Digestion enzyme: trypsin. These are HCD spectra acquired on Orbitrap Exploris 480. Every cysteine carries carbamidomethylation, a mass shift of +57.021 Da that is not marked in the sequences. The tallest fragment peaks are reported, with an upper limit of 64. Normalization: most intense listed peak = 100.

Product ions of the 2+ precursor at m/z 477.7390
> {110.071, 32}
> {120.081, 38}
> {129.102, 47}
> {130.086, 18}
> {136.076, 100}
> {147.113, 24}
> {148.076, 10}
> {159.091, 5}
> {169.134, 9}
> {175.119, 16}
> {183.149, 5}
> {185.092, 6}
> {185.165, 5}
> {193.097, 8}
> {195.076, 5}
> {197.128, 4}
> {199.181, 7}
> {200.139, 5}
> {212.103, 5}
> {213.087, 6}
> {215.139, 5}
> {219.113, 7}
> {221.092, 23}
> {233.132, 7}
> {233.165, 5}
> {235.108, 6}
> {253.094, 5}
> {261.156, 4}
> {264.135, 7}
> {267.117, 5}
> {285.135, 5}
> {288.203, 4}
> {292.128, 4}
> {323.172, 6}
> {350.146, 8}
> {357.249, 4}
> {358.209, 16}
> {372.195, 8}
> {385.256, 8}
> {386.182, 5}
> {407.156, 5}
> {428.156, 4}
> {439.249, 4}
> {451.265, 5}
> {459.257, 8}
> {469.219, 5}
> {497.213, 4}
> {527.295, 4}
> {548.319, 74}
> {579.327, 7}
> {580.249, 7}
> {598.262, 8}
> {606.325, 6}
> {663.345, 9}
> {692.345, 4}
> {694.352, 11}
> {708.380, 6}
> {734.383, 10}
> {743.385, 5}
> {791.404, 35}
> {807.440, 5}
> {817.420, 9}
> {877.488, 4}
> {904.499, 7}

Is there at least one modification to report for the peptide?
None.

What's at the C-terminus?
Tyrosine, i.e. Y.

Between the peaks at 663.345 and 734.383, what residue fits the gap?
The residue mass of alanine (A) is 71.037, which matches the gap of 71.038.

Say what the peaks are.
y3 +IRY 451.265 | y4 +P 548.319 | y5 +D 663.345 | y6 +A 734.383 | y7 +G 791.404 | b2 +YG 221.092 | b3 +A 292.128 | b4 +D 407.156 | y5-H2O^2 323.172 | a2 193.097 | a3 264.135 | prec-NH3^2 469.219 | imm Y 136.076

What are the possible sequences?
{"YGADPIRY": "98%"}

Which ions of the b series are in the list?
b2, b3 and b4.

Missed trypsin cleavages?
Yes, 1: after R7.